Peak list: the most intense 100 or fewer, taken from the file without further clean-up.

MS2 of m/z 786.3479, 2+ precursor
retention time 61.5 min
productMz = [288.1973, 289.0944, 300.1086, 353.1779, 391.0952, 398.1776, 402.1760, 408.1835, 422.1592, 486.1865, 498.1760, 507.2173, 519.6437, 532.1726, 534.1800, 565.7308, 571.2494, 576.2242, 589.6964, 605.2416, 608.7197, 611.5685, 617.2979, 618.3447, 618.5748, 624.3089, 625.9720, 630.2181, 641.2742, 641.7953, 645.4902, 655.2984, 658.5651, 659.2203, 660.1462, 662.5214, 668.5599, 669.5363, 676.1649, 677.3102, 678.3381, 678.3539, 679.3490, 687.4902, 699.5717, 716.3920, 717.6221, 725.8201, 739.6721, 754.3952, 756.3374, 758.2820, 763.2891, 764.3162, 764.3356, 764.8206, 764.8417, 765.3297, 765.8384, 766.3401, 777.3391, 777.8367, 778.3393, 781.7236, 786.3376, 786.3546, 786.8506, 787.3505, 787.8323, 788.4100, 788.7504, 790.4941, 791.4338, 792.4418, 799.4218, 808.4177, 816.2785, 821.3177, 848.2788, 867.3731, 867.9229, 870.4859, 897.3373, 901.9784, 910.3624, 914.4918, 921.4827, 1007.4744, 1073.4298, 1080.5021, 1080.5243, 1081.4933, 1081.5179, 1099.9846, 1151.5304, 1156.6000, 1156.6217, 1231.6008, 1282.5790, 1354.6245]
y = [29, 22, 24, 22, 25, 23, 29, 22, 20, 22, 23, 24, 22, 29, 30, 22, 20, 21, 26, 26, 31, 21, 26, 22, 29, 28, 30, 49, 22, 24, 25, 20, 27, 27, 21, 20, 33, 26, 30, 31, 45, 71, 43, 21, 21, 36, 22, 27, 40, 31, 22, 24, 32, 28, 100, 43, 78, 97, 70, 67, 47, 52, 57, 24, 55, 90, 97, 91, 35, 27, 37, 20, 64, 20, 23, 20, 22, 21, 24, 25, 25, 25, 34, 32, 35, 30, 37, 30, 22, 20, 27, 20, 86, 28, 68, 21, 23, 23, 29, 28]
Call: MSAMAC[+57.0215]EIFNELR - fairly high, 90%
PTMs: carbamidomethylation on C6
Chemical formula: C65H106N18O21S3
Measured neutral mass: 1570.681 Da
Interpreted peaks: y2 = 288.1973; y5 = 678.3539; y6 = 791.4338; y8 = 1080.5243; y9 = 1151.5304; y10 = 1282.5790; y10²⁺ = 641.7953; y11²⁺ = 677.3102; prec-H2O²⁺ = 777.3391; prec-NH3²⁺ = 777.8367; prec-NH3²⁺ M+1 = 778.3393; y6 M+1 = 792.4418

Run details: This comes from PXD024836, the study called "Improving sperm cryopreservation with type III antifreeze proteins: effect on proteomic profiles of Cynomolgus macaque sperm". Sample details: organism: Macaca fascicularis; material: sperm. Digestion was done with trypsin. Instrument: timsTOF Pro.